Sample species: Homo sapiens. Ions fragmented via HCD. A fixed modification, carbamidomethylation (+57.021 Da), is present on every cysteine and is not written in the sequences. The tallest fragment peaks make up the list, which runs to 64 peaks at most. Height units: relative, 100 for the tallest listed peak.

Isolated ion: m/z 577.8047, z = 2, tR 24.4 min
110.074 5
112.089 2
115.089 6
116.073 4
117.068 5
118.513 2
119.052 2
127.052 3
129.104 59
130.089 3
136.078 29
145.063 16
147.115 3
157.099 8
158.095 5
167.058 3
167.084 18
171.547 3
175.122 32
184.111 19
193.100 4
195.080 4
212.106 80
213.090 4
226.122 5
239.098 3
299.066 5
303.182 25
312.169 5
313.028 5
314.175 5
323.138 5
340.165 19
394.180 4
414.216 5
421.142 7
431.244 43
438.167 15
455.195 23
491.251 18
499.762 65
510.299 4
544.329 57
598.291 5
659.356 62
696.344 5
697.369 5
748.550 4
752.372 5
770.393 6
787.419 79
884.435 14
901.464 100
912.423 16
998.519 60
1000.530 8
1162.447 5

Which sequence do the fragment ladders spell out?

The neutral mass of the precursor (m/z 577.8047, 2+) is 1153.595 Da.

Series: y; read from: C-terminus; start: water plus a proton (19.018):
y1 175.122: +156.104 = R
y2 303.182: +128.060 = Q
y3 431.244: +128.062 = Q
y4 544.329: +113.085 = L/I
y5 659.356: +115.027 = D
y6 787.419: +128.063 = Q
y7 901.464: +114.045 = N
y8 998.519: +97.055 = P
The whole peptide (MH+) lies 156.08 above the last y ion, matching possibly R, or G + V (order not shown)

These singly charged ions give only part of the sequence: [gap 156.08]PNQDLQQR. Read L as L or I.

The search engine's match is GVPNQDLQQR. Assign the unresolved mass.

156.08: GV, 156.090 by calculation
Calculated mass 1153.584 Da; observed 1153.595 Da.

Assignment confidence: confident, 99%
Peak identities: 112.089 (imm. R-NH3), 129.104 (a2), 157.099 (b2), 158.095 (y1-NH3), 175.122 (y1), 184.111 (internal PN-CO), 212.106 (internal PN), 303.182 (y2), 340.165 (internal PNQ), 414.216 (y3-NH3), 431.244 (y3), 455.195 (internal PNQD), 491.251 (y8-NH3^2+), 499.762 (y8^2+), 544.329 (y4), 659.356 (y5), 696.344 (internal PNQDLQ), 770.393 (y6-NH3), 787.419 (y6), 884.435 (y7-NH3), 901.464 (y7), 998.519 (y8)